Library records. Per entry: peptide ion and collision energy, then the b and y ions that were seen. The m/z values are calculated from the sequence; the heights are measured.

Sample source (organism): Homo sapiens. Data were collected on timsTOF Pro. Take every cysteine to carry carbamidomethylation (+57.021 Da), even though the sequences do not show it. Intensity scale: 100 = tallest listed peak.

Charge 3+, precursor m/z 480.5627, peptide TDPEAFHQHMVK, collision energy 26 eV
377.222 12 y3
463.737 100 y7 2+
499.255 94 y8 2+
514.281 44 y4
532.233 36 b9 2+
563.777 71 y9 2+
612.303 74 y10 2+
642.339 88 y5
669.817 79 y11 2+
779.398 51 y6
926.466 53 y7
997.504 48 y8
1126.546 55 y9

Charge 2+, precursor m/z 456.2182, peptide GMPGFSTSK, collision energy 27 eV
335.193 29 y3
422.225 20 y4
569.293 6 y5
626.314 100 y6
723.367 62 y7

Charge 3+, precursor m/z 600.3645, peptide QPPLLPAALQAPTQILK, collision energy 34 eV
350.224 64 y6 2+
373.281 57 y3
501.340 74 y4
602.387 76 y5
699.440 100 y6
717.429 81 b7
770.477 62 y7
788.466 73 b8
898.536 61 y8
1011.620 38 y9

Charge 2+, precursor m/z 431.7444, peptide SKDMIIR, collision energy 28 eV
288.203 10 y2
331.161 7 b3
401.287 11 y3
532.328 20 y4
575.286 10 b5
647.354 100 y5
775.449 6 y6

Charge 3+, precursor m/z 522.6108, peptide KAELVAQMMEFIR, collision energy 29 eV
435.271 75 y3
442.266 42 b4
564.314 48 y4
695.354 50 y5
696.357 40 b12 2+
740.430 60 b7
826.395 100 y6
954.454 49 y7
1278.622 7 b11

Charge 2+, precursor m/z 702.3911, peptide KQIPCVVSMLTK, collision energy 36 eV
370.245 61 b3
579.317 58 y5
678.385 17 y6
825.465 45 b7
912.497 54 b8
937.485 40 y8
1034.537 100 y9
1043.538 38 b9
1147.621 17 y10
1275.680 17 y11

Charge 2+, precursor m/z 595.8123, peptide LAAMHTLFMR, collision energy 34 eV
256.166 16 b3
306.159 29 y2
453.228 26 y3
524.265 23 b5
566.312 15 y4
625.313 11 b6
667.360 39 y5
738.397 6 b7
804.419 100 y6
935.459 7 y7
1006.496 49 y8
1016.506 3 b9
1077.533 16 y9

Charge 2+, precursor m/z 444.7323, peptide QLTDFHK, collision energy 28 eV
284.172 35 y2
431.240 33 y3
546.267 46 y4
647.315 44 y5
742.352 44 b6
760.399 100 y6

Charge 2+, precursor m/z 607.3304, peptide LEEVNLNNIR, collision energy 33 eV
243.134 52 b2
288.203 36 y2
372.177 62 b3
402.246 45 y3
471.245 37 b4
516.289 47 y4
585.288 21 b5
629.373 47 y5
743.416 64 y6
842.484 100 y7
971.527 33 y8
1100.569 34 y9

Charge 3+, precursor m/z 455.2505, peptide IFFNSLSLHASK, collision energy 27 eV
421.740 61 y8 2+
442.241 81 y4
552.296 52 y10 2+
555.325 53 y5
609.319 100 b11 2+
642.357 6 y6
755.441 93 y7
842.473 28 y8
956.516 74 y9
1103.584 53 y10